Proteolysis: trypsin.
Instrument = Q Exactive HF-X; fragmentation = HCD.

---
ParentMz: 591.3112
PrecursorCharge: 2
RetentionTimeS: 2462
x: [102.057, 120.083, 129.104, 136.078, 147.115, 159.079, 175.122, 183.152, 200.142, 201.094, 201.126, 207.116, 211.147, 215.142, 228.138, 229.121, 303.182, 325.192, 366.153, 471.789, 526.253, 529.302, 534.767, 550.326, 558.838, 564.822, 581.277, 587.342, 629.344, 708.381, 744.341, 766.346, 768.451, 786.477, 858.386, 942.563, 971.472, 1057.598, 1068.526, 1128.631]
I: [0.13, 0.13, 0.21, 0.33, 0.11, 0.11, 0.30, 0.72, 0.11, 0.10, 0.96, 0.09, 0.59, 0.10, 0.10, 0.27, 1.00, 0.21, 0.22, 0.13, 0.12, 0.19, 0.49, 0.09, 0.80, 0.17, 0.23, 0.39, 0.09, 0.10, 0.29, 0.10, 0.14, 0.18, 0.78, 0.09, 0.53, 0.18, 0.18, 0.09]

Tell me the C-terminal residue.
Arginine, R.

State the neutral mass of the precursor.
1180.608 Da, i.e. (m/z − 1.00728) × 2.

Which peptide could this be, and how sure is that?
LPLNYYDQR
Estimated confidence: high
Next best: nothing close

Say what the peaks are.
175.122 (y1); 303.182 (y2); 581.277 (y4); 744.341 (y5); 858.386 (y6); 971.472 (y7); 1068.526 (y8); 534.767 (y8^2); 211.147 (b2); 526.253 (y8-NH3^2); 183.152 (a2); 200.142 (internal-LN-CO); 228.138 (internal-LN); 325.192 (internal-PLN); 766.346 (internal-PLNYYD); 136.078 (Imm-Y)

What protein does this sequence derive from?
ABC transporter ATP-binding protein (BTBSAS_160006, A0A1D2L2S1, Brochothrix thermosphacta), residues 127 to 135.

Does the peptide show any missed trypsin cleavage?
No site was missed.